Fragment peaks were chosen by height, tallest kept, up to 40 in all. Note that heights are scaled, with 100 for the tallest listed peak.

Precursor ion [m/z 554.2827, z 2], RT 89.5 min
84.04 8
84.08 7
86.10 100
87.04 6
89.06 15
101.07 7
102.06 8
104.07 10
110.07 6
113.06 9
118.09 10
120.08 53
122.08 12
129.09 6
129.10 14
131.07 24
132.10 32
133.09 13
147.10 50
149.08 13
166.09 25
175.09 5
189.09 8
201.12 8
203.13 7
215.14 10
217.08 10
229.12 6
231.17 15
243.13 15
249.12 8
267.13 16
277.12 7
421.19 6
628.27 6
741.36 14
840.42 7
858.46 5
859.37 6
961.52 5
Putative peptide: LESPDFSTVL [fairly confident]
Calculated monoisotopic mass: 1106.5496 Da
Mass error: +1.2 ppm
Bond coverage: 3 of 9
From protein: Peroxisomal biogenesis factor 3 (PEX3, P56589)
Measured neutral mass: 1106.551 Da
What each peak is:
84.04  Imm-E-H2O
86.10  Imm-L/I
102.06  Imm-E
120.08  Imm-F
132.10  y1
215.14  a2
231.17  y2
243.13  b2
859.37  b8-H2O

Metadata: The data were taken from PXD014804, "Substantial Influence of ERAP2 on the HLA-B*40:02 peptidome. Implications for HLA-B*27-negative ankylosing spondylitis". The sample is from Homo sapiens. The workflow contained no protease digestion step. Fragment spectra were generated by HCD and measured on Q Exactive.